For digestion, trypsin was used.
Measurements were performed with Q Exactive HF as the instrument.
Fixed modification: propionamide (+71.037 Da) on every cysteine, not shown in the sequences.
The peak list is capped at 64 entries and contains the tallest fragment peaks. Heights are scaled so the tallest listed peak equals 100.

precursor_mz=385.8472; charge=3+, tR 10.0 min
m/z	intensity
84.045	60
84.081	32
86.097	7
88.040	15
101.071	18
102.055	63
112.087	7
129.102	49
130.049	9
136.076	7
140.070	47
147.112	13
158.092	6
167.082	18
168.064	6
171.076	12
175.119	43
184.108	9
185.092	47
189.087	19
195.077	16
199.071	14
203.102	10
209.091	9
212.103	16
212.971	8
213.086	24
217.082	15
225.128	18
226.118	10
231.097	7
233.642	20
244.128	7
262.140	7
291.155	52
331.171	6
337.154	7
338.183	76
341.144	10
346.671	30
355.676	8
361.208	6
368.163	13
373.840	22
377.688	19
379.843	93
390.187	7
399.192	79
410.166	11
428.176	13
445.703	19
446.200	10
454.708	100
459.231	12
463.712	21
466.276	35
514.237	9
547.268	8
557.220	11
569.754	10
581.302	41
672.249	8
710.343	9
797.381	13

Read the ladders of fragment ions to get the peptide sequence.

The precursor at m/z 385.8472 with charge 3+ has a neutral mass of 1154.520 Da.

y ladder, starting at 19.018 for water plus a proton, read from the C-terminus:
y1 175.119: +156.101 = R
y2 338.183: +163.064 = Y
y3 466.276: +128.093 = K
y4 581.302: +115.026 = D
y5 710.343: +129.041 = E
y6 797.381: +87.038 = S
Whole peptide (MH+) minus the last y ion: 358.15 = a gap, not read here

Reading, N- to C-terminus: <gap 358.15>SEDKYR (unresolved stretches are given as masses).

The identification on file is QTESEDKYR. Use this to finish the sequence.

- QTE: calculated 358.149, observed 358.15
The peptide's calculated mass is 1154.520 Da.

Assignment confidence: 0.99
Peak annotations:
* 175.119 = y1
* 338.183 = y2
* 466.276 = y3
* 233.642 = y3++
* 581.302 = y4
* 291.155 = y4++
* 710.343 = y5
* 355.676 = y5++
* 797.381 = y6
* 399.192 = y6++
* 463.712 = y7++
* 514.237 = y8++
* 158.092 = y1-NH3
* 225.128 = y3-NH3++
* 346.671 = y5-H2O++
* 390.187 = y6-H2O++
* 454.708 = y7-H2O++
* 212.103 = b2-H2O
* 213.086 = b2-NH3
* 341.144 = b3-H2O
* 428.176 = b4-H2O
* 557.220 = b5-H2O
* 672.249 = b6-H2O
* 101.071 = a1
* 379.843 = p-H2O+++
* 189.087 = internal ES-CO
* 199.071 = internal ES-H2O
* 203.102 = internal TE-CO
* 217.082 = internal ES
* 231.097 = internal TE
* 244.128 = internal DK
* 84.045 = imm E-H2O
* 84.081 = imm K-NH3
* 88.040 = imm D
* 102.055 = imm E
* 112.087 = imm R-NH3
* 136.076 = imm Y